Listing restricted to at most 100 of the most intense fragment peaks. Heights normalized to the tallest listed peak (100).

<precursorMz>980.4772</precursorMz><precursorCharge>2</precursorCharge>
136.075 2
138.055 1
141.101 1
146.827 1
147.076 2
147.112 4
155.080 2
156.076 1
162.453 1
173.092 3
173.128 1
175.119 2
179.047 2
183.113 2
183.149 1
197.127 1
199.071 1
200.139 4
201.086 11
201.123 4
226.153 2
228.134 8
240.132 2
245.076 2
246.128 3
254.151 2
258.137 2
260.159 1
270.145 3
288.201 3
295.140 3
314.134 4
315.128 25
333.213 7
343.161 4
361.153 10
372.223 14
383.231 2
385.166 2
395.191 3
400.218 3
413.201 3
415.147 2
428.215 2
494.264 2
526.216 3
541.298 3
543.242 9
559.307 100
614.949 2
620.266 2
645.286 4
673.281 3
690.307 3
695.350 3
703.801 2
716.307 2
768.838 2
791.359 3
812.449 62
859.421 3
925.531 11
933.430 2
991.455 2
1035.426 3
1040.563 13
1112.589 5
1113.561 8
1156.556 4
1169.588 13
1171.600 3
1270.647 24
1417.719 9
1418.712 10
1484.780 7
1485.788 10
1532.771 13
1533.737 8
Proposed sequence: AENLDFTEDLPGVPESVK (near certain, 99%)
PTMs: none
Chemical formula: C86H134N20O32
Error: -3.8 ppm
Bond coverage: 12 of 17
Source protein: Wings apart-like protein homolog (WAPL, Q7Z5K2)
Residues: 508-525
Species: Homo sapiens
Precursor neutral mass: 1958.940 Da
Order not fixed by the main ion series: A1-E2, P11-V13, P14-E15, S16-V17
Fragment matches: [(559.307, "y5"), (812.449, "y8"), (315.128, "b3"), (1270.647, "y12"), (1040.563, "y10"), (1169.588, "y11"), (201.086, "b2"), (925.531, "y9"), (1418.712, "y13 13C"), (1417.719, "y13"), (543.242, "b5"), (228.134, "int(NL)"), (333.213, "y3"), (343.161, "int(NLD)"), (314.134, "int(PES)"), (200.139, "int(NL-CO)"), (147.112, "y1"), (413.201, "int(VPES)"), (690.307, "b6"), (791.359, "b7"), (1035.426, "b9"), (673.281, "b6-NH3"), (526.216, "b5-NH3"), (173.092, "a2"), (400.218, "a4"), (541.298, "y5-H2O"), (428.215, "b4"), (155.080, "int(PG)"), (245.076, "int(ED)"), (254.151, "int(PGV)"), (197.127, "int(VP)")]

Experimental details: Organism(s): Homo sapiens. The sample: strain: K562; treatment: none (nuclear proteome); extract: nuclear extract, FASP digest; method: label-free, UPS2 spike-in. How were the ions fragmented? By HCD.